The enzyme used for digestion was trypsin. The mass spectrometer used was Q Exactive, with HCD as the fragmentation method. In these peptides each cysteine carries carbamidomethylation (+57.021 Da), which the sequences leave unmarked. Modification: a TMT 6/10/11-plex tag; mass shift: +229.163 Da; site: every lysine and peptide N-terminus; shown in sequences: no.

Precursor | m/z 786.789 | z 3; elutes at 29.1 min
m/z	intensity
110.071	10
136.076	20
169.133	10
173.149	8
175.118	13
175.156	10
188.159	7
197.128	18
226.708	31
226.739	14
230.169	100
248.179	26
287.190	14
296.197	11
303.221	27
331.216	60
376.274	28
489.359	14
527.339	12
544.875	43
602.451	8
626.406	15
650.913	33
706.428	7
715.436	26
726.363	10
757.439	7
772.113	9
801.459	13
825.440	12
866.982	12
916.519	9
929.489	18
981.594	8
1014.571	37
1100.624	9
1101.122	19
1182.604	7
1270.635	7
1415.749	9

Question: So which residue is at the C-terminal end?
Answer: The residue is lysine (K).

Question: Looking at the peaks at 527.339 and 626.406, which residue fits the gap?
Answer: That is a gap of 99.067, so it matches valine (V) (residue mass 99.068).

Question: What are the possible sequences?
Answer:
#1 TPVVMGDEPDKEILK (very strong, 99%)

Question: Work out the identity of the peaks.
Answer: 230.169 intact tag, 331.216 b1, 544.875 y5²⁺, 1014.571 y14²⁺, 650.913 y7²⁺, 376.274 y1, 303.221 a1, 715.436 y8²⁺, 929.489 b7, 197.128 int(PV), 626.406 b4, 489.359 y2, 801.459 y10²⁺, 527.339 b3, 866.982 y11²⁺, 296.197 int(PVV), 169.133 int(PV-CO), 916.519 y12²⁺, 602.451 y3, 757.439 b5, 1270.635 b10, 706.428 y8-H2O²⁺

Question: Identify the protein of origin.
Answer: T-complex protein 1 subunit zeta 1 (CCT6A, Q9M888), residues 138 to 152; number of other genes with the same peptide: 1.

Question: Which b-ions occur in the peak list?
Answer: b1, b3, b4, b5, b7 and b10.